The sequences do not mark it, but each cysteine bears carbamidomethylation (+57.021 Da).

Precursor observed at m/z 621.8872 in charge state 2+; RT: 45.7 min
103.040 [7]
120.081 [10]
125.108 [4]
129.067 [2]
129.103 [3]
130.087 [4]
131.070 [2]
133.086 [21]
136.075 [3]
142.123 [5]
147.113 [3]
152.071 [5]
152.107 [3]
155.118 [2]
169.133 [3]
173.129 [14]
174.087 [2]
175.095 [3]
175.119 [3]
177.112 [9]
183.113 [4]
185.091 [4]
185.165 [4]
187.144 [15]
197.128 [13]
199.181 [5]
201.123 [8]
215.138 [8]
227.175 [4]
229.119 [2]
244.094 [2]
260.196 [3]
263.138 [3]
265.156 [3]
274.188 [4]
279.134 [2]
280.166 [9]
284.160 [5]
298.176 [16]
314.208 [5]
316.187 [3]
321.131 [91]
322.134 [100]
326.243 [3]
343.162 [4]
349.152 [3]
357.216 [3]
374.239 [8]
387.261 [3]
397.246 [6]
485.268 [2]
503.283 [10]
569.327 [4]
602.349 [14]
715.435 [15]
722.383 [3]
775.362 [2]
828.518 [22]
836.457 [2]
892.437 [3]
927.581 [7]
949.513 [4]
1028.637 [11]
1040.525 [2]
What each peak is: 147.113 is y1; 260.196 is y2; 374.239 is y3; 503.283 is y4; 602.349 is y5; 715.435 is y6; 828.518 is y7; 927.581 is y8; 1028.637 is y9; 215.138 is b2; 316.187 is b3; 129.103 is y1-18; 130.087 is y1-17; 357.216 is y3-17; 485.268 is y4-18; 197.128 is b2-18; 298.176 is b3-18; 397.246 is b4-18; 187.144 is a2; 314.208 is internal-TVL; 326.243 is internal-VLL; 343.162 is internal-VEN
Best candidate: LTTVLLVENLK
Confidence in the match: confident, 99%
Alternative assignments: none
Modifications: none; Calculated mass: 1241.7595 Da; Cleavages seen: 9 of 10; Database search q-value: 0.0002; Observed mass: 1241.760 Da; Cleavage: one end was not made by the enzyme

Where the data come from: For digestion, trypsin was used. Acquisition details: instrument Q Exactive HF, fragmentation HCD.